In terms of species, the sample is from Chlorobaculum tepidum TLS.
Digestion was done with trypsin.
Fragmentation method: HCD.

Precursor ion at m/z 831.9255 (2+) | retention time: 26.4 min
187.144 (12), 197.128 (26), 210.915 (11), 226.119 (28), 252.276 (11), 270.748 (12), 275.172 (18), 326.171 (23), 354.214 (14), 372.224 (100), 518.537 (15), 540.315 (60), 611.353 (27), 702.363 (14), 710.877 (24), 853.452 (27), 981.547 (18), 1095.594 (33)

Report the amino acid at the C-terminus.
K (lysine).

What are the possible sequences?
  [Acetyl]-AEPVENKNQAPAPGAK, 99%

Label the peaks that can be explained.
275.172 = y3, 372.224 = y4, 540.315 = y6, 611.353 = y7, 853.452 = y9, 981.547 = y10, 1095.594 = y11, 710.877 = y14 2+, 354.214 = y4-H2O, 702.363 = y14-NH3 2+, 197.128 = int(PV), 226.119 = int(APG), 326.171 = int(EPV)

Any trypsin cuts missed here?
1 left uncut: after K7.